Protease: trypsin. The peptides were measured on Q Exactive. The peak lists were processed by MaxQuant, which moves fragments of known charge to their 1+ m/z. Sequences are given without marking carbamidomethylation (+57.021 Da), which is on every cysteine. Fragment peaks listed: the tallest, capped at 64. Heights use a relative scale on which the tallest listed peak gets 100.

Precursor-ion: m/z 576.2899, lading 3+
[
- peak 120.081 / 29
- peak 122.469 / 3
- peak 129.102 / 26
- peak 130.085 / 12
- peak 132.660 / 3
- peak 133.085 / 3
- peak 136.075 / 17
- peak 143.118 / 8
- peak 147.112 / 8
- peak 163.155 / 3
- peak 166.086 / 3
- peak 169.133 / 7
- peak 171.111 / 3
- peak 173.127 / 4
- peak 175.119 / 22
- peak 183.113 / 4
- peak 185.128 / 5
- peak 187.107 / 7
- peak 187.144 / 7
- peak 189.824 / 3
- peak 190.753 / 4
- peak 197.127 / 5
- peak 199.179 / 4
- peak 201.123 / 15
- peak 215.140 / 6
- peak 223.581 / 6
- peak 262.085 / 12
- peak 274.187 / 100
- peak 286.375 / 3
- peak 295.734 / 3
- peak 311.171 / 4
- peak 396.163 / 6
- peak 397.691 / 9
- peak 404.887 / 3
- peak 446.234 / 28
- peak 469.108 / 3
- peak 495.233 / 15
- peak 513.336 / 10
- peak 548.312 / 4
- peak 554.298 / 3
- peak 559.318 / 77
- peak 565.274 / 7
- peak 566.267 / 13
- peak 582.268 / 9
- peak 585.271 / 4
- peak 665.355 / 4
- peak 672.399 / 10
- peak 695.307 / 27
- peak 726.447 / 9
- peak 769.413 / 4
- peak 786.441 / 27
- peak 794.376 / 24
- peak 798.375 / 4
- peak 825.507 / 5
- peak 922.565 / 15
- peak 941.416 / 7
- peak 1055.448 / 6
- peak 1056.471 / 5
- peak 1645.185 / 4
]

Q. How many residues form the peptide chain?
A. Residues: 16.

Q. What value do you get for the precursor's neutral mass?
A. Mass (neutral) 1725.848 Da, computed as (m/z − 1.00728) × 3.

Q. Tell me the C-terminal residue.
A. That is arginine (R).

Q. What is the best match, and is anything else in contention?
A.
- SGHNVAEVM[Oxidation]NLIGDVR - confident, 99%

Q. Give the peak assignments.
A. 143.118 internal VA-CO; 171.111 internal VA; 175.119 y1; 262.085 internal M[Oxidation]N; 274.187 y2; 396.163 b4; 397.691 b8 2+; 446.234 y4; 495.233 b5; 559.318 y5; 566.267 b6; 672.399 y6; 695.307 b7; 769.413 y7-NH3; 786.441 y7; 794.376 b8; 941.416 b9; 1055.448 b10